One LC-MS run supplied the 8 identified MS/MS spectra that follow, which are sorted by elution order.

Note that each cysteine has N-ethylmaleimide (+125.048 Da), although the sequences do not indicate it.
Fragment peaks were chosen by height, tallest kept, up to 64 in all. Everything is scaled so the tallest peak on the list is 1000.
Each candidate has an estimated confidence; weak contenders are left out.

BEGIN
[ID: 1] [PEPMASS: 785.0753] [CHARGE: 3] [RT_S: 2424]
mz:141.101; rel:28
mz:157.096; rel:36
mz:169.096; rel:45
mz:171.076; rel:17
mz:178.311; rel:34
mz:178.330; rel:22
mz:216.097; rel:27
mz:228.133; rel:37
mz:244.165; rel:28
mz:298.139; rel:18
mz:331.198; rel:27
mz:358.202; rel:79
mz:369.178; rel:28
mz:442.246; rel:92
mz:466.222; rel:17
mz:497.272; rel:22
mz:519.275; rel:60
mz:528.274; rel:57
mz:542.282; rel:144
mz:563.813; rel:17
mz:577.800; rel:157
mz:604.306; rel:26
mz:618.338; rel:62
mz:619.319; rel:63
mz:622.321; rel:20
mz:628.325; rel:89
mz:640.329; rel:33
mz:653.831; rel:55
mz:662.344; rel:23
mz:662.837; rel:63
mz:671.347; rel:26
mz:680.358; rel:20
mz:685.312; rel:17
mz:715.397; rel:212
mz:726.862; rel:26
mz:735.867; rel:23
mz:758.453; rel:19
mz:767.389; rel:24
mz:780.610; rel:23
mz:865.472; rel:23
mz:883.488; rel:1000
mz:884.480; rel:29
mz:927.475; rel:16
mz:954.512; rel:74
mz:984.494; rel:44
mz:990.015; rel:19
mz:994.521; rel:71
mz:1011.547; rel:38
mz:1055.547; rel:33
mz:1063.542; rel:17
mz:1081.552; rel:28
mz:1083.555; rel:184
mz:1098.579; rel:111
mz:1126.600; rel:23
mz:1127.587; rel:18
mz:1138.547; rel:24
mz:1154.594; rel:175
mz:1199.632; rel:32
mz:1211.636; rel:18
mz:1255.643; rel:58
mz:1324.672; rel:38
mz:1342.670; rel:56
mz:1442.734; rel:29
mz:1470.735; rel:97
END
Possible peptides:
#1 VGAFSRPAPAEATSQPAPVSTSPK (0.99)
Labelled peaks:
- 883.49: b9
- 715.40: b7
- 1083.56: b11
- 1154.59: b12
- 577.80: b12^2
- 542.28: b11^2
- 1098.58: y11
- 1470.74: b15
- 442.25: b9^2
- 628.33: b13^2
- 358.20: b7^2
- 954.51: b10
- 994.52: y10-NH3
- 662.84: b14-H2O^2
- 619.32: b13-H2O^2
- 618.34: b6
- 519.28: y5
- 1255.64: b13
- 1342.67: b14
- 169.10: int PA
- 1011.55: y10
- 1324.67: b14-H2O
- 228.13: b3
- 157.10: b2
- 1055.55: b22^2
- 1199.63: y12
- 1442.73: a15
- 244.17: y2
- 141.10: int PA-CO
- 1081.55: y11-NH3
- 369.18: int APAE
- 216.10: int SQ
- 331.20: y3
- 726.86: b15-H2O^2
- 865.47: b9-H2O
- 735.87: b15^2
- 1126.60: a12
- 497.27: y10-H2O^2
- 990.02: y20^2
- 298.14: int PAE
- 1127.59: y23^2
- 1063.54: y21^2

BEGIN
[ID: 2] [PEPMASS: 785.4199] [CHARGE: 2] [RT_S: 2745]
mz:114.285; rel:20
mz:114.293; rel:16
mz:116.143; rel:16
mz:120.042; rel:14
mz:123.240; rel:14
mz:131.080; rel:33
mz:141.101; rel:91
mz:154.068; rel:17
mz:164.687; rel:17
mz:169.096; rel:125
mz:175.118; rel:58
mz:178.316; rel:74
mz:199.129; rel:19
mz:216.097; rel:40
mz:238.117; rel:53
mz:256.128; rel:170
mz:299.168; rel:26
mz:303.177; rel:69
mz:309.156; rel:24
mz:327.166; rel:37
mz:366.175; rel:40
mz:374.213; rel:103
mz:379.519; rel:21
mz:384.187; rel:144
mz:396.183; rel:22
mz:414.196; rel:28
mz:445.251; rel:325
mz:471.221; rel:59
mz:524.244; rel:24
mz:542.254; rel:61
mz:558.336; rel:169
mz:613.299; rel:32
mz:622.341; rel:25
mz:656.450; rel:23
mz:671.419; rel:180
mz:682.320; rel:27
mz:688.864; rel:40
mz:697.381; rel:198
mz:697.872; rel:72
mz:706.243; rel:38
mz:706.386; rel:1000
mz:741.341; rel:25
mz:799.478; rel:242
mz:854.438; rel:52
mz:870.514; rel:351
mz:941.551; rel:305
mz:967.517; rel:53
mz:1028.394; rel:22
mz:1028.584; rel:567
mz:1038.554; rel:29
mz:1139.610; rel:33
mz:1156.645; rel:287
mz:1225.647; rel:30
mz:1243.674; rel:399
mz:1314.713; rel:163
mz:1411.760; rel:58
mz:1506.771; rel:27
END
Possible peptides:
#1 SAPASQSAAQLIAAQR (0.99)
Labelled peaks:
- 706.39: y14^2
- 1028.58: y10
- 1243.67: y12
- 870.51: y8
- 445.25: y4
- 941.55: y9
- 1156.65: y11
- 799.48: y7
- 697.38: y14-H2O^2
- 671.42: y6
- 256.13: b3
- 558.34: y5
- 1314.71: y13
- 384.19: int PASQ
- 169.10: int AP
- 374.21: y3
- 141.10: int AP-CO
- 697.87: y14-NH3^2
- 303.18: y2
- 542.25: b6
- 471.22: int PASQS
- 1411.76: y14
- 175.12: y1
- 238.12: b3-H2O
- 216.10: int SQ
- 327.17: b4
- 1139.61: y11-NH3
- 131.08: a2
- 414.20: b5
- 682.32: b8-H2O
- 622.34: y12^2
- 524.24: b6-H2O
- 309.16: b4-H2O
- 396.18: b5-H2O

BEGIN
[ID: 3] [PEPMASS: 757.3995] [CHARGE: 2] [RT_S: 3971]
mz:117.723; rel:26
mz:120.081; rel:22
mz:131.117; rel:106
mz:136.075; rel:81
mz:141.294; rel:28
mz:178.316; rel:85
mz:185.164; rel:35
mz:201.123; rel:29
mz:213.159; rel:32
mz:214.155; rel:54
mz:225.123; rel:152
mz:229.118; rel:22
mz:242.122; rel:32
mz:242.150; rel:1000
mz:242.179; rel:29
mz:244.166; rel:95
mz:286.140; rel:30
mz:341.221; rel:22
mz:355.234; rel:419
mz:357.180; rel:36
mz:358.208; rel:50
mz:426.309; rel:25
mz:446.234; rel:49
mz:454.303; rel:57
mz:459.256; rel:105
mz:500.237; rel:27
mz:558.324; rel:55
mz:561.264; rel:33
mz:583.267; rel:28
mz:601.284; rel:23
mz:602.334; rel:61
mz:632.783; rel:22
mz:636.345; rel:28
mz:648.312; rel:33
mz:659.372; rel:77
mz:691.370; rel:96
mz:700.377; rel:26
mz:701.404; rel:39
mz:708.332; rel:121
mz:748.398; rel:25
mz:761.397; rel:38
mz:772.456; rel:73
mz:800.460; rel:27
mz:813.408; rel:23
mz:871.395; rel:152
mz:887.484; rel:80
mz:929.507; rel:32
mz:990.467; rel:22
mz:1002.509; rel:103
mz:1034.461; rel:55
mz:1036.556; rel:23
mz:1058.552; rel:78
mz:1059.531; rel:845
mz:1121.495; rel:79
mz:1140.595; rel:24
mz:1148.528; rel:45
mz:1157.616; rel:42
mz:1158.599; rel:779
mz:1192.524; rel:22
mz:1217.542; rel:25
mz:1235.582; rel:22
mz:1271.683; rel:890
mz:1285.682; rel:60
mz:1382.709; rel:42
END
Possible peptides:
#1 VEGAVEEVVGPMGLK (0.90)
Labelled peaks:
- 1058.55: y10
- 602.33: y6
- 1285.68: y13
- 1157.62: y11
- 701.40: y7
- 357.18: b4
- 929.51: y9
- 286.14: b3
- 201.12: a2
- 800.46: y8
- 748.40: p-H2O^2
- 1140.60: y11-NH3
- 813.41: b8
- 229.12: b2
Another precursor seems to contribute: IQIVGDDLTVTNPK, charge 2, m/z 756.92; its peaks: b2 242.15, y2 244.17, b3 355.23, y3 358.21, b4 454.30, y4 459.26, y5 558.32, y6 659.37, y7 772.46, y8 887.48, y9 1002.51, y10 1059.53, y11 1158.60, y12 1271.68

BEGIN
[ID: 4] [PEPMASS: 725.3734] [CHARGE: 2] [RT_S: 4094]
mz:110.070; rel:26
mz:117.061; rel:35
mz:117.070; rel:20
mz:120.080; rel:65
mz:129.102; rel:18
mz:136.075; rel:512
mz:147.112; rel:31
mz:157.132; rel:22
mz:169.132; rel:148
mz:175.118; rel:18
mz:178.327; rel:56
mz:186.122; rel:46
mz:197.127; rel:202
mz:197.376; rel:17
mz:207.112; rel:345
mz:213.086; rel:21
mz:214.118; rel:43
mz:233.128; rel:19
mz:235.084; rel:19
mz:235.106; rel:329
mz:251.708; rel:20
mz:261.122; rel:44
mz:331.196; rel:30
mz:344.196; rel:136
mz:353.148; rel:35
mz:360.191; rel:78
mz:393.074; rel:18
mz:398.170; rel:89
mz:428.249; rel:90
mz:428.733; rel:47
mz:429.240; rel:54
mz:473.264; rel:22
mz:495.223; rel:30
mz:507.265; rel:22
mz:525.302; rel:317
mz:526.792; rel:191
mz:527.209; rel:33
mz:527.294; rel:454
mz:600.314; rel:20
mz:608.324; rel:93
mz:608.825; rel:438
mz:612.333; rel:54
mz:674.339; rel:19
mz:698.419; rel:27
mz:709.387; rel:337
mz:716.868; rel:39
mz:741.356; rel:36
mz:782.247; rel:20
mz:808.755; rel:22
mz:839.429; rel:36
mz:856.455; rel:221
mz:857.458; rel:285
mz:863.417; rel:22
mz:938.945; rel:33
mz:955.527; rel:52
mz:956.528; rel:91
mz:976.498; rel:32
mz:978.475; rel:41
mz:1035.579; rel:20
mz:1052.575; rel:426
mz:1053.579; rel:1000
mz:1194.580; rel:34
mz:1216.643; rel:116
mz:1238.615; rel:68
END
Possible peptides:
#1 SFYPVFPSPPPSK (0.99)
Labelled peaks:
- 136.08: Imm-Y
- 1052.58: y10
- 207.11: a2
- 709.39: y7
- 235.11: b2
- 525.30: y5
- 856.46: y8
- 197.13: int PV
- 526.79: y10^2
- 169.13: int PV-CO
- 344.20: int PVF
- 608.32: y11^2
- 428.25: y4
- 398.17: b3
- 360.19: int YPV
- 120.08: Imm-F
- 612.33: y6
- 955.53: y9
- 428.73: y8^2
- 261.12: int YP
- 839.43: y8-NH3
- 741.36: b6
- 147.11: y1
- 331.20: y3
- 495.22: b4
- 233.13: int YP-CO
- 129.10: y1-H2O

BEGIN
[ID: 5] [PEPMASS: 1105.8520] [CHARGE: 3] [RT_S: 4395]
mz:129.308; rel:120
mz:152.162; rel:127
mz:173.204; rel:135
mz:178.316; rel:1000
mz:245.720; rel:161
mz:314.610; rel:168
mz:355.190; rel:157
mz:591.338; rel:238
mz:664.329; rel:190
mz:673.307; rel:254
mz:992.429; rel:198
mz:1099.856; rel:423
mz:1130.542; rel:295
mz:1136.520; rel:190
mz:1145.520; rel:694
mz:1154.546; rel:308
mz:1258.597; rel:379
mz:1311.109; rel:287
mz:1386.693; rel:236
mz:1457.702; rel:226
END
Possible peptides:
#1 ELEDAHFALQSTQESTAAQLTELETMHER (0.90)
Labelled peaks:
- 1145.52: y9
- 1099.86: p-H2O^3
- 1258.60: y10
- 1154.55: b10
- 1311.11: y23^2
- 673.31: y5
- 1386.69: y11
- 1457.70: y12
- 1136.52: b21^2

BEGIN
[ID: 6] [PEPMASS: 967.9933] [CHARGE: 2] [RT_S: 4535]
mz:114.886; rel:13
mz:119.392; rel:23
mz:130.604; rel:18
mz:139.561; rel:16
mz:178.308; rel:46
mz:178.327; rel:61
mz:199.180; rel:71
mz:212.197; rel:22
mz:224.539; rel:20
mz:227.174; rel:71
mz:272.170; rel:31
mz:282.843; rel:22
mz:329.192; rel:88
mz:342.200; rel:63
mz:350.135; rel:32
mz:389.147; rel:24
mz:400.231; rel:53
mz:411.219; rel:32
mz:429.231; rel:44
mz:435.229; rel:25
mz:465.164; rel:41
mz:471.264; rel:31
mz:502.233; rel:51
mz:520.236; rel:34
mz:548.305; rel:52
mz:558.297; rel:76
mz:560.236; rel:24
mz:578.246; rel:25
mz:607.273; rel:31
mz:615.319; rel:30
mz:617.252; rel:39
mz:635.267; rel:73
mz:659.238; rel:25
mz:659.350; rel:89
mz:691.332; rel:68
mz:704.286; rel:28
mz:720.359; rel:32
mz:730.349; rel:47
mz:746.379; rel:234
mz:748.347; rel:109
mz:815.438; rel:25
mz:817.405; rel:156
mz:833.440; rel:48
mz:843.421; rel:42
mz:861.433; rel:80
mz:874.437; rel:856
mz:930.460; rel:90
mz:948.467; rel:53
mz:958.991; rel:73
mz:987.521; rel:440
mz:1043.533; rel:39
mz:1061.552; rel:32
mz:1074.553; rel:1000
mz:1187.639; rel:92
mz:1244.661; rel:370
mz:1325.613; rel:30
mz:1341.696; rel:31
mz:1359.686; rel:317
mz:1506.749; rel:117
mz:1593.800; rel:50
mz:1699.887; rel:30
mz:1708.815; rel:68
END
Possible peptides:
#1 ILDSFDGLSLGASTSAAGPR (0.99)
Labelled peaks:
- 1074.55: y12
- 874.44: y10
- 987.52: y11
- 1244.66: y14
- 1359.69: y15
- 746.38: y8
- 817.41: y9
- 1506.75: y16
- 748.35: b7
- 1187.64: y13
- 930.46: b9-H2O
- 659.35: y7
- 329.19: y3
- 861.43: b8
- 558.30: y6
- 958.99: p-H2O^2
- 199.18: a2
- 227.17: b2
- 691.33: b6
- 1708.82: y18
- 342.20: b3
- 948.47: b9
- 400.23: y4
- 1593.80: y17
- 833.44: a8
- 730.35: b7-H2O
- 429.23: b4
- 843.42: b8-H2O
- 465.16: int DSFD
- 1043.53: b10-H2O
- 1061.55: b10
- 411.22: b4-H2O
- 720.36: a7
- 350.14: int DSF
- 471.26: y5
- 272.17: y2
- 1341.70: y15-H2O

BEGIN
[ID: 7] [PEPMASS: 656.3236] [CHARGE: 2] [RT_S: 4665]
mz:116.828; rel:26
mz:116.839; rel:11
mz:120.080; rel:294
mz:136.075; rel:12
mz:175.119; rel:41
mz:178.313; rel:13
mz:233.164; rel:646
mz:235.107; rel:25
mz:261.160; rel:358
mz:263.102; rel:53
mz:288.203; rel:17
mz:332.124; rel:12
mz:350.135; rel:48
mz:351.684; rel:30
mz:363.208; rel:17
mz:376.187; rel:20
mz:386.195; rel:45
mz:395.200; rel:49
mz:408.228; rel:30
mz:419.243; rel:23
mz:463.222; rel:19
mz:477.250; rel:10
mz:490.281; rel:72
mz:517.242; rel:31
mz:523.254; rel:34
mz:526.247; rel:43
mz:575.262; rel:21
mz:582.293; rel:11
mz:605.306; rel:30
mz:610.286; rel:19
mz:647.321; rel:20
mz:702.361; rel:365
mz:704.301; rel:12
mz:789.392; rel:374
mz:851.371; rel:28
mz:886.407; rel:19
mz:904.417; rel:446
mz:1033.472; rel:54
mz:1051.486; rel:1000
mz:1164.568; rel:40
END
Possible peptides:
#1 FLFDSPDAMIR (0.99)
Labelled peaks:
- 1051.49: y9
- 233.16: a2
- 904.42: y8
- 789.39: y7
- 702.36: y6
- 261.16: b2
- 120.08: Imm-F
- 490.28: y4
- 1033.47: y9-H2O
- 263.10: int FD
- 395.20: y7^2
- 350.14: int FDS
- 386.20: y7-H2O^2
- 526.25: y9^2
- 175.12: y1
- 1164.57: y10
- 523.25: b4
- 517.24: y9-H2O^2
- 351.68: y6^2
- 605.31: y5
- 408.23: b3
- 235.11: int FD-CO
- 419.24: y3
- 376.19: int LFD
- 647.32: p-H2O^2
- 886.41: y8-H2O
- 610.29: b5
- 463.22: int LFDS
- 288.20: y2
- 332.12: int FDS-H2O
- 582.29: a5

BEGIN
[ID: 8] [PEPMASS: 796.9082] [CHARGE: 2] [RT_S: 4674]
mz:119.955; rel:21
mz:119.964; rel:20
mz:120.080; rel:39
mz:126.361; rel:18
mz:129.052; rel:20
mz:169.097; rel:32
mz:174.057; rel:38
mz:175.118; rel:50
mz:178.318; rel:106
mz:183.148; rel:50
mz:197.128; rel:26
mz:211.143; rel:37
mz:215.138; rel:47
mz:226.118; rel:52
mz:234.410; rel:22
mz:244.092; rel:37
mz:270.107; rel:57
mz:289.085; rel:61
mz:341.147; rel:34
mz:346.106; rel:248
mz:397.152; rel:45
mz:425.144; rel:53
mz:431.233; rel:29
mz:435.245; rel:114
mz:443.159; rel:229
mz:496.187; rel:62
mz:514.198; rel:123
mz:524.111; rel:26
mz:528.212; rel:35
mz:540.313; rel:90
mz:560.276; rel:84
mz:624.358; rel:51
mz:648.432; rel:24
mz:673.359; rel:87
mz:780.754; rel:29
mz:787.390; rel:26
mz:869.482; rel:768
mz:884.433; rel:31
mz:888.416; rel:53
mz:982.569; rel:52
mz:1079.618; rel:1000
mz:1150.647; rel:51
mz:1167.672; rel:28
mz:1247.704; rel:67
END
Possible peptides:
#1 [+42.0106]-MDGPAPLPVIEQQR (0.99)
Labelled peaks:
- 1079.62: y9
- 869.48: y7
- 346.11: b3
- 443.16: b4
- 514.20: b5
- 435.25: y7^2
- 540.31: y9^2
- 673.36: y5
- 560.28: y4
- 1247.70: y11
- 496.19: b5-H2O
- 289.09: b2
- 270.11: int DGP
- 425.14: b4-H2O
- 226.12: int GPA
- 982.57: y8
- 1150.65: y10
- 624.36: y11^2
- 183.15: int PL-CO
- 175.12: y1
- 174.06: b1
- 211.14: int PL
- 341.15: int DGPA
- 169.10: int PA
- 431.23: y3
- 197.13: int PV

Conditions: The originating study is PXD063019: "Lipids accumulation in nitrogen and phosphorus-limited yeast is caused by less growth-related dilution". The study's record names Yarrowia lipolytica and Rhodotorula toruloides. Recorded for this sample: strain: IFO0880; material: cells; method: label-free data-dependent acquisition, Orbitrap Fusion Lumos. Proteolytic enzyme: trypsin. Which fragmentation method? HCD.